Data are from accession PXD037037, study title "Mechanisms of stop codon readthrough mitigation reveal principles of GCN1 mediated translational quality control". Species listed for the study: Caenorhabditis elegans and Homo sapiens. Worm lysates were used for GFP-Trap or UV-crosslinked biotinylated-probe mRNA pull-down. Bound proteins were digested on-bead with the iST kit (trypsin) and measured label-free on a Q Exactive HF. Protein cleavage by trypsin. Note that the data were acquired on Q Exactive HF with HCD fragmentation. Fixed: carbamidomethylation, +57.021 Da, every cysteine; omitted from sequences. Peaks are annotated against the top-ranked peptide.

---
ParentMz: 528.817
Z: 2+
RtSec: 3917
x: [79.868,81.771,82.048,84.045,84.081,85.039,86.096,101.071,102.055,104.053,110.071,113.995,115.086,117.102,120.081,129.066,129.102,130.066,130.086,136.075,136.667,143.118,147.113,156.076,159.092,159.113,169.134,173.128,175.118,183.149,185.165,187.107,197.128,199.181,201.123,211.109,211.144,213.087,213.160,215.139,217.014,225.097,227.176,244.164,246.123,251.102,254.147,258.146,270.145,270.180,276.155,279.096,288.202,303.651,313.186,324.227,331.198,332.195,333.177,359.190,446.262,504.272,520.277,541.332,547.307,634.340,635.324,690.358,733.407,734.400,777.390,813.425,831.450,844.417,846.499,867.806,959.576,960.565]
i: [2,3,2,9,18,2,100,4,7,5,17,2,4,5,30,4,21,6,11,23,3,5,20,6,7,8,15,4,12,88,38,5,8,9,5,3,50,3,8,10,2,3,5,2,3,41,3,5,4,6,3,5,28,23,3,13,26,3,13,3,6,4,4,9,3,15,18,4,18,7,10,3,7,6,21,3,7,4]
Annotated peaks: imm. E-H2O 84.05, imm. K-NH3 84.08, imm. L/I 86.10, imm. E 102.06, y1-H2O 129.10, y1-NH3 130.09, y1 147.11, internal-VS-CO 159.11, a2 183.15, internal-LV-CO 185.17, internal-VS 187.11, internal-TL-H2O 197.13, internal-LL-CO 199.18, b2 211.14, internal-LV 213.16, internal-TL 215.14, internal-LL 227.18, y2-H2O 258.15, y2 276.16, b3 324.23, y3 333.18, internal-STLG 359.19, y4 446.26, y5 547.31, y6 634.34, y7 733.41, y8 846.50, y9 959.58
Potential peptides:
1. PLLVSTLGEK	0.99
PTMs: none | Chemical formula: C48H85N11O15 | Calculated monoisotopic mass: 1055.6227 Da | Bonds covered: 9 of 9 | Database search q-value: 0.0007